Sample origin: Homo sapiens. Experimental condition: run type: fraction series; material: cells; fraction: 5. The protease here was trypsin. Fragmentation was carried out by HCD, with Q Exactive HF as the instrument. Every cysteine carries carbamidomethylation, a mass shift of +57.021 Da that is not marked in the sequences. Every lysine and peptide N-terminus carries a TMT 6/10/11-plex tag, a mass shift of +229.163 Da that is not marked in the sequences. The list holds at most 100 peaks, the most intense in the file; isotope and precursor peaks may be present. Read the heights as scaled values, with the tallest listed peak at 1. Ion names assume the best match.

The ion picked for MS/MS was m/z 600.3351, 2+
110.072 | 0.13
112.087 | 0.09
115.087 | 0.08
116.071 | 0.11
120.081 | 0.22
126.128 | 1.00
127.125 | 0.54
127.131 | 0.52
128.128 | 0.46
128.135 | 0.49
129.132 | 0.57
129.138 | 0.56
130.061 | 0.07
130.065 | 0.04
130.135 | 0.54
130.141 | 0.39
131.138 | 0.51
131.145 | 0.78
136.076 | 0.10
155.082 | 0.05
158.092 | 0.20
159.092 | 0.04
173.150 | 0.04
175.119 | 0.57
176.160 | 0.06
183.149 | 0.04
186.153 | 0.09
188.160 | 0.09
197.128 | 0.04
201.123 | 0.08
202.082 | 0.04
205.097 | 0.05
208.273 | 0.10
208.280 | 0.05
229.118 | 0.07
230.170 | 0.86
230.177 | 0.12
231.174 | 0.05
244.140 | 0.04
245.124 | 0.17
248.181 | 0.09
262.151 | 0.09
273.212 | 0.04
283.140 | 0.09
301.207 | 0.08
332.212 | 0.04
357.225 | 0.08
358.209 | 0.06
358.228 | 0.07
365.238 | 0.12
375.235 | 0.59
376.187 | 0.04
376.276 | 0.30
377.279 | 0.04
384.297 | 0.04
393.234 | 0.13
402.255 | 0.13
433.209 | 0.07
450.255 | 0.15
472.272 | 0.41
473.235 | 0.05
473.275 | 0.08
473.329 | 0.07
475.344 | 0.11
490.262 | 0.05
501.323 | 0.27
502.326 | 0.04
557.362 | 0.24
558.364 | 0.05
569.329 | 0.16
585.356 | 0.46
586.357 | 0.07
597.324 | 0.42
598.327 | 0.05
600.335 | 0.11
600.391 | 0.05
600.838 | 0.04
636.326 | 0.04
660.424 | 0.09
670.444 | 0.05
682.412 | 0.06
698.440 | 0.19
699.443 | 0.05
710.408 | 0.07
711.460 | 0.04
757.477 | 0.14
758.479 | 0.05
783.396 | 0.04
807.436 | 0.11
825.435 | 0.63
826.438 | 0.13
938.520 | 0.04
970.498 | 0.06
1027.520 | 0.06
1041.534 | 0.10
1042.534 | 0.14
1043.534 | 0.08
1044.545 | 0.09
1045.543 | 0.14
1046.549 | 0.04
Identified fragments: immonium R-17 = 112.087, immonium F = 120.081, reporter = 126.128, reporter = 127.125, reporter = 127.131, reporter = 128.128, reporter = 128.135, reporter = 129.132, reporter = 129.138, reporter = 130.135, reporter = 130.141, reporter = 131.138, reporter = 131.145, immonium Y = 136.076, y1-17 = 158.092, y1 = 175.119, cleaved tag = 230.170, cleaved tag iso1 = 231.174, y2-18 = 244.140, y2-17 = 245.124, y2 = 262.151, y3-18 = 357.225, y3-17 = 358.209, a1 = 365.238, y3 = 375.235, int FID = 376.187, b1 = 393.234, int GFID = 433.209, b2 = 450.255, y4-17 = 473.235, y4 = 490.262, a3 = 569.329, b3 = 597.324, b3 iso1 = 598.327, prec^2+ = 600.335, prec^2+ iso1 = 600.838, a4 = 682.412, b4 = 710.408, y7 = 807.436, b5 = 825.435, b5 iso1 = 826.438, b6 = 938.520
Peptide matches: {"YGFIDLSR": "secure"}
Modified residues: only the fixed ones
Chemical formula: C53[13C]4H87N12[15N]O15
Monoisotopic mass: 1198.6549 Da
Matched intensity: 68%
Bonds covered: 7 of 7
Source protein: Dipeptidyl peptidase 9 (DPP9, Q86TI2)
Protein positions: 716-723
Taxon: Homo sapiens